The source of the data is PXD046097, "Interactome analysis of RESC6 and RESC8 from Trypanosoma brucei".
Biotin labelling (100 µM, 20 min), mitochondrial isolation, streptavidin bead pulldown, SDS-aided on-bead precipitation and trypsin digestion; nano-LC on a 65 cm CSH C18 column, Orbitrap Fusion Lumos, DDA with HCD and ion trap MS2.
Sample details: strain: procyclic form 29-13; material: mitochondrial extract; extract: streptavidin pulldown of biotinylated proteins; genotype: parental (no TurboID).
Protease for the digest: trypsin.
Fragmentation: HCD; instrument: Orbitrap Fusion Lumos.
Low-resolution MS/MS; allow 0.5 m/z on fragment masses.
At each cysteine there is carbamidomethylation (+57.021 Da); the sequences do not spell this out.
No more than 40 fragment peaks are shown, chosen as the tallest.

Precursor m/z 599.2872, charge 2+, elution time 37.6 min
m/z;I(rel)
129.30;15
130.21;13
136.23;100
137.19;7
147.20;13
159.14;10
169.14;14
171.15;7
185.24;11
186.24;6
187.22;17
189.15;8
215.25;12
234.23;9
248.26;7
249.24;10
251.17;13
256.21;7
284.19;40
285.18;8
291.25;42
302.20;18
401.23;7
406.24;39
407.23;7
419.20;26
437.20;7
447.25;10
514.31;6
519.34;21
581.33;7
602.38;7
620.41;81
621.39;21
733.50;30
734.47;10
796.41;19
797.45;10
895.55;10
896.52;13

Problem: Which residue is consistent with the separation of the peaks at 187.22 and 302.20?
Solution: The difference is 114.98, which corresponds to aspartate (D), residue mass 115.03.

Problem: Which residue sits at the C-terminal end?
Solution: K, that is, lysine.

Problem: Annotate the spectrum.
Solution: {"147.20": "y1 +K", "234.23": "y2 +S", "291.25": "y3 +G", "406.24": "y4 +D", "519.34": "y5 +I", "620.41": "y6 +T", "733.50": "y7 +I", "896.52": "y8 +Y", "187.22": "b2 +EG", "302.20": "b3 +D", "251.17": "y5-H2O++", "602.38": "y6-H2O", "169.14": "b2-H2O", "284.19": "b3-H2O", "447.25": "b4-H2O", "159.14": "a2", "437.20": "a4", "136.23": "Imm-Y", "407.23": "y4 isotope", "621.39": "y6 isotope", "734.47": "y7 isotope"}

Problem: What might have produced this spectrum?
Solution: EGDYITIDGSK
Estimated confidence: high

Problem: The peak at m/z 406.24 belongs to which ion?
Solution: The peak at m/z 406.24 is the ion y4, which here means the last 4 residues (DGSK), charge 1+.

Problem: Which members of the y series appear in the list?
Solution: y1, y2, y3, y4, y5, y6, y7 and y8.

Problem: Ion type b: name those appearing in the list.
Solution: b2 and b3.